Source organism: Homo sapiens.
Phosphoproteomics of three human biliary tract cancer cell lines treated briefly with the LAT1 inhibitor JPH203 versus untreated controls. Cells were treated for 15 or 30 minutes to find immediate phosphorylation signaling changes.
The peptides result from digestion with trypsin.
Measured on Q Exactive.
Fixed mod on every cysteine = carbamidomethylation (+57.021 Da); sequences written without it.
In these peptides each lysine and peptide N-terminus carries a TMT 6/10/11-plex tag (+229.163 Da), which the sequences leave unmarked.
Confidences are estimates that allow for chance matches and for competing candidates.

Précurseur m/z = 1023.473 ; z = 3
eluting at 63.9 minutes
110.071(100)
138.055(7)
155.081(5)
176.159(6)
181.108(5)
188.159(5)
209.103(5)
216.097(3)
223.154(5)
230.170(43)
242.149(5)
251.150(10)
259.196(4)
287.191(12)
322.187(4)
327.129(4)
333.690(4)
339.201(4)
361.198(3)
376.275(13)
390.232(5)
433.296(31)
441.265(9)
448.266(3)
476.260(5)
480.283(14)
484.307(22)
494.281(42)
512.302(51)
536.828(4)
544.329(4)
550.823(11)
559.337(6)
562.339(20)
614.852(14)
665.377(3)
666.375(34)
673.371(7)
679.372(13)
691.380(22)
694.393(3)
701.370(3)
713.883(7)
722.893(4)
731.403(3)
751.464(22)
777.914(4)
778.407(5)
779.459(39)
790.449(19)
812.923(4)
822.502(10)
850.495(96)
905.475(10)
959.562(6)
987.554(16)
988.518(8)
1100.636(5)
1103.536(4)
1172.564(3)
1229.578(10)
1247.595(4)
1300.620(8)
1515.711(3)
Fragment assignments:
ion	m/z
y1+	376.28
y2+	433.30
y3+	562.34
y4+	691.38
y5+	790.45
y6+	905.48
b1+	287.19
b3+	441.27
b4+	512.30
b6+	666.38
b7+	779.46
b8+	850.50
b9+	987.55
b9++	494.28
b10+	1100.64
b10++	550.82
b11++	614.85
b12++	679.37
y3-H2O+	544.33
y4-H2O+	673.37
y7-H3PO4+	988.52
y8-H3PO4+	1103.54
y10-H3PO4+	1247.60
b13-H3PO4++	713.88
b14-H3PO4++	777.91
a1+	259.20
a4+	484.31
a7+	751.46
a8+	822.50
a9+	959.56
internal PG	155.08
internal AH-CO	181.11
internal AH	209.10
internal AGS	216.10
internal HL-CO	223.15
internal LQ	242.15
internal HL	251.15
internal LAH	322.19
internal APGL	339.20
internal PGLAH	476.26
immonium H	110.07
whole tag	230.17
ID: GPGAPGLAHLQES(ph)QAGSDT(ph)DVEEGK
Confidence: 0.90
Could also be: GPGAPGLAHLQES(ph)QAGS(ph)DTDVEEGK (confidence 0.05)
The fragments leave the site open.
Mods: phosphorylation on S13 and phosphorylation on T19
Theoretical neutral mass: 3067.3943 Da
Matched intensity: 87%
Taxon: Homo sapiens
Order not fixed by the main ion series: P2-G3, P5-G6, S13-T19